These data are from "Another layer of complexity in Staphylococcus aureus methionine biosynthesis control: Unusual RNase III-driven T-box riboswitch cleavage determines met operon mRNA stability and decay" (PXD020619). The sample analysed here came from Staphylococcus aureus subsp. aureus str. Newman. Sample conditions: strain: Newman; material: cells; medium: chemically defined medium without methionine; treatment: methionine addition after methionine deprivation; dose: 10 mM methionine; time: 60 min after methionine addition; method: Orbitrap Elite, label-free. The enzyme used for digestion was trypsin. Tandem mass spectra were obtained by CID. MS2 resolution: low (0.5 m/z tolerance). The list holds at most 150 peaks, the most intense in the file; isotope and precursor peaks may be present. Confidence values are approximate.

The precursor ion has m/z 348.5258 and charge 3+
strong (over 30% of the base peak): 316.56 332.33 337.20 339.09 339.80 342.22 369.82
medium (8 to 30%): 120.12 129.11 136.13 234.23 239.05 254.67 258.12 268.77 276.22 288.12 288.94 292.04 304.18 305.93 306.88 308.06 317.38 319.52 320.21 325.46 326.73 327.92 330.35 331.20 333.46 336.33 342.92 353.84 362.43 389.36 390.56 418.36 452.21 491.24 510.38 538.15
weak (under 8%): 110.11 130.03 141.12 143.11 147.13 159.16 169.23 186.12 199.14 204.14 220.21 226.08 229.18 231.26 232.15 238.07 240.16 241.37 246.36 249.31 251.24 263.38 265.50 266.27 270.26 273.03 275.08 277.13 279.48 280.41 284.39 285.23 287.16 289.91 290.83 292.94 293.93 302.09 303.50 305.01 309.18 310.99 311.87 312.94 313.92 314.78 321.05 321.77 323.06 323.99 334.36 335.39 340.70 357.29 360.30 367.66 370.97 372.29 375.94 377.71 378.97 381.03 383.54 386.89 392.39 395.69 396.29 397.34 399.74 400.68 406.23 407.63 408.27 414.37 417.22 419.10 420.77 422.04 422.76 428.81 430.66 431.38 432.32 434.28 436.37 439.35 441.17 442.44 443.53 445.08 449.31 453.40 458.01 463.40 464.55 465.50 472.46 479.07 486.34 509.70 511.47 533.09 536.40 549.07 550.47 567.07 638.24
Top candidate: KHQNFIEK
Probability: 99%
Monoisotopic mass: 1042.5560 Da
Mass error: -0.4 ppm
Share of listed intensity explained: 7%
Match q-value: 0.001
Protein: thioredoxin-dependent peroxiredoxin (NWMN_1755, A0A0H3K9A6)
Location: 75-82
Labelled peaks:
mz,ion
120.12,immonium F
129.11,y1-H2O
147.13,y1
254.67,b4++
258.12,y2-H2O
268.77,y4++
276.22,y2
389.36,y3